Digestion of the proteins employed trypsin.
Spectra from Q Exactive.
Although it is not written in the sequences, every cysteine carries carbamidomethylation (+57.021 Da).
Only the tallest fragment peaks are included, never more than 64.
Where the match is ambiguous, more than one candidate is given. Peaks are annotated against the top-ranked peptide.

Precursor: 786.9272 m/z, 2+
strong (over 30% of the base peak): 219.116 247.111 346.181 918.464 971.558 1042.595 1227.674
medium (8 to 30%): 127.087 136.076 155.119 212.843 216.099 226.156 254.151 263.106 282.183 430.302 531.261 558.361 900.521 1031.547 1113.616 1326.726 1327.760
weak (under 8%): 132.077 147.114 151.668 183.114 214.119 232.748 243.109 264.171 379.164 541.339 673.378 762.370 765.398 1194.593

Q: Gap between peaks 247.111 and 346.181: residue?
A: The gap equals 99.070 and corresponds to valine (V), which has a residue mass of 99.068.

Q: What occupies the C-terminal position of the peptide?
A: Lysine, K.

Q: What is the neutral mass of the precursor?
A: First m/z − 1.00728, then × 2: 1571.840 Da.

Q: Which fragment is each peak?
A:
147.114,y1
430.302,y4
558.361,y5
673.378,y6
900.521,y8
971.558,y9
1042.595,y10
1113.616,y11
1227.674,y12
1326.726,y13
247.111,b2
346.181,b3
531.261,b5
541.339,y5-17
183.114,b2-64
282.183,b3-64
219.116,a2
214.119,internal VN

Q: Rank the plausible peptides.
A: M[+15.9949]VVNAAALNDQGLIK
ID confidence: 0.99

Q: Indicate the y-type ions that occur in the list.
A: y1, y4, y5, y6, y8, y9, y10, y11, y12 and y13.

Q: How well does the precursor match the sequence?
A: We calculate m/z 786.9243, so the error is +3.6 ppm.